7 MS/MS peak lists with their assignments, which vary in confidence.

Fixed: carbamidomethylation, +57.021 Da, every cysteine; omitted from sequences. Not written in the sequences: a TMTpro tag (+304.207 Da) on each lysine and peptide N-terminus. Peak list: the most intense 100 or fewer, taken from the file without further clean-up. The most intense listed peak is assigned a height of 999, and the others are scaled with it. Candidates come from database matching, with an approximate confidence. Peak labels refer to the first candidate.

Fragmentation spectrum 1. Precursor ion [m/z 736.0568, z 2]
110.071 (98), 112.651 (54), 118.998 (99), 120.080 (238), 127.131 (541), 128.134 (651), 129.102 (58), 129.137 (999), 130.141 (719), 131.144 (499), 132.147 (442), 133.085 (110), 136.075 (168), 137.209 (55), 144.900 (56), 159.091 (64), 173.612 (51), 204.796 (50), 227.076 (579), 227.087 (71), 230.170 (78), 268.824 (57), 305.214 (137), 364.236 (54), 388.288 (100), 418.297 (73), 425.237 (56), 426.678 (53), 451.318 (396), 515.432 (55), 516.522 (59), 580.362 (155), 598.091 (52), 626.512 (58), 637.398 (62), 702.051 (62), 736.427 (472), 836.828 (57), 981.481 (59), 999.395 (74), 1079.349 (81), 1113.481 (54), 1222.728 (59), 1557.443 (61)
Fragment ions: no assignments
Candidate: unassigned
Observed mass: 1470.099 Da

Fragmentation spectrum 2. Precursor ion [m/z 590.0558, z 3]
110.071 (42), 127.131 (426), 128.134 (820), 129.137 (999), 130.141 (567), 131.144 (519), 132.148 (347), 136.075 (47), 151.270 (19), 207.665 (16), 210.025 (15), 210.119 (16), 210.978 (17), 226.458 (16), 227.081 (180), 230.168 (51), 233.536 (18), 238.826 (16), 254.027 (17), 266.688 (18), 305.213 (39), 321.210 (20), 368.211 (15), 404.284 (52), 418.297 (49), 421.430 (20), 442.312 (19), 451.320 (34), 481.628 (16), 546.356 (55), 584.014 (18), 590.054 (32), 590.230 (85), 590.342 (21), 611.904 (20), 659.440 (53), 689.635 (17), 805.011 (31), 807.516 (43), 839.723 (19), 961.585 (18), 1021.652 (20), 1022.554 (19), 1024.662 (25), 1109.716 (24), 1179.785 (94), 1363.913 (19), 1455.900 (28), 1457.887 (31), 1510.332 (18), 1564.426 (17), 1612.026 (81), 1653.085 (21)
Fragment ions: 451.32 [y1 +K], 442.31 [y2²⁺ +K], 1109.72 [y4 +PE], 611.90 [y5²⁺ +L], 546.36 [b3 +GIA], 659.44 [b4 +L], 590.05 [parent³⁺], 305.21 [tag ion], 127.13 [reporter], 128.13 [reporter], 129.14 [reporter], 130.14 [reporter], 131.14 [reporter], 132.15 [reporter]
Candidate: GIALPEKK (confidence 70%); alternatively something unlisted (confidence 30%)
Observed mass: 1767.146 Da

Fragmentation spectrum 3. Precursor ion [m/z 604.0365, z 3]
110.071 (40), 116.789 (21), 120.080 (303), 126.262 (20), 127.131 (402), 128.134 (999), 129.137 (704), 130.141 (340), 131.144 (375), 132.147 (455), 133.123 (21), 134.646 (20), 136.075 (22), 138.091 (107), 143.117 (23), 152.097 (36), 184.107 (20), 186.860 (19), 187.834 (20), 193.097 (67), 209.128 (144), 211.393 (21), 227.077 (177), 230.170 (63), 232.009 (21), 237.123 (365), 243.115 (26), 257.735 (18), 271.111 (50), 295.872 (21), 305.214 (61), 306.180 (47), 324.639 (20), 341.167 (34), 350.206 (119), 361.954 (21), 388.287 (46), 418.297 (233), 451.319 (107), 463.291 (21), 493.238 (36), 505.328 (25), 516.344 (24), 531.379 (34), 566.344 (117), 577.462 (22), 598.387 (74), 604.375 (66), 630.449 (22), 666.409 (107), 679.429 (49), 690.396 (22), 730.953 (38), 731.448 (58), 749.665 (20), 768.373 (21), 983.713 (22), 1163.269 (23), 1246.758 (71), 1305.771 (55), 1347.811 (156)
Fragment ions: no assignments
Candidate: no confident match
Observed mass: 1809.088 Da

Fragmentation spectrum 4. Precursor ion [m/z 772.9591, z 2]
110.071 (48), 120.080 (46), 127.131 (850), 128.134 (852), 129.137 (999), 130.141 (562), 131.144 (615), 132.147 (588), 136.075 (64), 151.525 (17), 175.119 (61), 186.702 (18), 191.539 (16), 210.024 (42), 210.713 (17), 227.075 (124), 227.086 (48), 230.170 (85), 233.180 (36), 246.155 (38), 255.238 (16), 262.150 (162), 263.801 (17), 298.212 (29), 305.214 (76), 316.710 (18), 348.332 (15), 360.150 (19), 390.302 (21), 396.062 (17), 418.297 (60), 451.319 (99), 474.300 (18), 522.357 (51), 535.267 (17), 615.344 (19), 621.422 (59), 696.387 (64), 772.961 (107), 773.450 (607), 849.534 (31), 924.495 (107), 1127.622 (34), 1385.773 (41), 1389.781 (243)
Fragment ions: 451.32 [y1 +K], 522.36 [y2 +A], 621.42 [y3 +V], 849.53 [y5 +ID], 1127.62 [y7 +YD], 418.30 [b1 +L], 696.39 [b3 +YD], 924.50 [b5 +ID], 390.30 [a1], 772.96 [parent²⁺], 136.08 [imm Y], 305.21 [tag ion], 127.13 [reporter], 128.13 [reporter], 129.14 [reporter], 130.14 [reporter], 131.14 [reporter], 132.15 [reporter]
Candidate: LYDIDVAK (confidence 75%); alternatively something unlisted (confidence 25%)
Observed mass: 1543.904 Da

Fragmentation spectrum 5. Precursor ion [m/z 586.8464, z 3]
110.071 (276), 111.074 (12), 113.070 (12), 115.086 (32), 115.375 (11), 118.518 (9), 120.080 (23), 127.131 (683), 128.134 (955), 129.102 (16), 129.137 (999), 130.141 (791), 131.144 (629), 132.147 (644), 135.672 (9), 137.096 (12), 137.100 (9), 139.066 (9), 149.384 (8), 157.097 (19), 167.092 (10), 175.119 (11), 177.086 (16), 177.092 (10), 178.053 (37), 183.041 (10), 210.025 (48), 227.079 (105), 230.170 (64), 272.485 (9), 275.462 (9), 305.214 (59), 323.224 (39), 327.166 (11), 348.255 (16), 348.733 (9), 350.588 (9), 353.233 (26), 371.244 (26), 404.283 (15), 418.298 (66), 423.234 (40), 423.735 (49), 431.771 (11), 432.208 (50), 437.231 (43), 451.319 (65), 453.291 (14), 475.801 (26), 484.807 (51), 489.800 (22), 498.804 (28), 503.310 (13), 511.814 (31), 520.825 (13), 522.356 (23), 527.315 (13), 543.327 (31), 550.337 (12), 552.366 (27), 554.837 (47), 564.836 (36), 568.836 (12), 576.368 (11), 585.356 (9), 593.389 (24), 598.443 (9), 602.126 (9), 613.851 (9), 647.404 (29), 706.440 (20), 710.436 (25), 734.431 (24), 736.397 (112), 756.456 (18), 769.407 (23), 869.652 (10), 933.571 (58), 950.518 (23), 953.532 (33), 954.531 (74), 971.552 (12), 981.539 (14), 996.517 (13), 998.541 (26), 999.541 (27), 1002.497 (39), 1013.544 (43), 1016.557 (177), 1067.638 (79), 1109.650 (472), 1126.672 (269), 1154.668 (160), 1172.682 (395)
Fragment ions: no assignments
Candidate: unassigned
Observed mass: 1757.517 Da

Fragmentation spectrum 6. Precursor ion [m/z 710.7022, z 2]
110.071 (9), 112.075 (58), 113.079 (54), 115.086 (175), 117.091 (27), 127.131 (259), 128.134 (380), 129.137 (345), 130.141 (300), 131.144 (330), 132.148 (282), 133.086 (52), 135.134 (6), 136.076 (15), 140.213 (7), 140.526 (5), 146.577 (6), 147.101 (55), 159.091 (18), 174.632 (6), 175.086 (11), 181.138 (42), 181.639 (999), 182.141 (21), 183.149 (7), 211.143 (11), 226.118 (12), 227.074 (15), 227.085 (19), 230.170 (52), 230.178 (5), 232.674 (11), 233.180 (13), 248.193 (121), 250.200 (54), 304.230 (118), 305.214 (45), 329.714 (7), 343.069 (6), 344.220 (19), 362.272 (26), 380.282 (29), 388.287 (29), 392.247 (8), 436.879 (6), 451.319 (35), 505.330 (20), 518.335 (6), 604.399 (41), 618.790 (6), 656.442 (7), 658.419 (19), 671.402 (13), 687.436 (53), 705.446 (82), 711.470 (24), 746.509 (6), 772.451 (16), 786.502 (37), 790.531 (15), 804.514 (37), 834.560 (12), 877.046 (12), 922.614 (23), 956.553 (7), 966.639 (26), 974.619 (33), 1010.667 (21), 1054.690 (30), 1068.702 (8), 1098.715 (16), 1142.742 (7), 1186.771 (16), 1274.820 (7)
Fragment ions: no assignments
Candidate: no peptide assigned
Observed mass: 1419.390 Da

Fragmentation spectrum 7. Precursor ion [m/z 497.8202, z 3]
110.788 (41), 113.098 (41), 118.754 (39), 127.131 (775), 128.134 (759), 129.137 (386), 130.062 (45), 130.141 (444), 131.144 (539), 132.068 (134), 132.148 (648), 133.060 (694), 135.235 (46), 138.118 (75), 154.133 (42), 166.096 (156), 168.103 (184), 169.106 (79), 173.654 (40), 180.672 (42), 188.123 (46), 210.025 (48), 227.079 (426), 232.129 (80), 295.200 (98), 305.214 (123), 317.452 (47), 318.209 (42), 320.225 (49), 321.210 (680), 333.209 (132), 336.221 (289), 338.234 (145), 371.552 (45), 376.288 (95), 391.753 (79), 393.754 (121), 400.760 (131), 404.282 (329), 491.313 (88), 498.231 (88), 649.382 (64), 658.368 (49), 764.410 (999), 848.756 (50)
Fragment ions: no assignments
Candidate: not identified
Observed mass: 1490.439 Da

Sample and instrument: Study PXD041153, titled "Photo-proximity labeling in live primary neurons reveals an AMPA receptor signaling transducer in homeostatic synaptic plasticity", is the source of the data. This one is from Rattus norvegicus. Proteolytic enzyme: trypsin. What were the spectra measured on? Orbitrap Exploris 480. Multiply charged fragments may be listed at their singly charged m/z, since the data were charge-deconvoluted.